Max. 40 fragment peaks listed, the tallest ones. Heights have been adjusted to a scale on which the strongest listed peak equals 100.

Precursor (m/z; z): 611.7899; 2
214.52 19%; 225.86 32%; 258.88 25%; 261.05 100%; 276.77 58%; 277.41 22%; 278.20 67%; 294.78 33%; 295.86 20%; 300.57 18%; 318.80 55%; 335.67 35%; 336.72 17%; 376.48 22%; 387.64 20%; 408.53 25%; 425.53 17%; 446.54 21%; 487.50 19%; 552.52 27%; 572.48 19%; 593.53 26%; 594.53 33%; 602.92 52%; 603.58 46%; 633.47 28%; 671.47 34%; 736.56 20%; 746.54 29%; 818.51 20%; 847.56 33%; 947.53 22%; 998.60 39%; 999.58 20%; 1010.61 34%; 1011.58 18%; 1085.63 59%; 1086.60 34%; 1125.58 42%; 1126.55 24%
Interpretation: HSFDLAFEEK
Chance of being right: 0.99
Elemental formula: C56H79N13O18
Calculated monoisotopic mass: 1221.5666 Da
Precursor error: -1.1 ppm
Explained intensity: 28%
Annotation:
* 487.50 = b(4)
* 552.52 = y(4)
* 572.48 = a(5)
* 602.92 = precursor-H2O^2
* 671.47 = b(6)
* 736.56 = y(6)
* 818.51 = b(7)
* 947.53 = b(8)
* 998.60 = y(8)
* 999.58 = y(8)+i
* 1085.63 = y(9)
* 1086.60 = y(9)+i

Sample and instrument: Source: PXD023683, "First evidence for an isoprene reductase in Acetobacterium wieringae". Experimental condition: organism: enrichment culture (Acetobacterium wieringae and Comamonas sp.); material: cells; medium: H2/bicarbonate minimal medium; treatment: no isoprene; time: 10 days. Digest: trypsin. Mass spectrometer: Orbitrap Fusion Lumos. Fragmentation method: HCD. The fragment scans are low resolution (about ±0.5 m/z).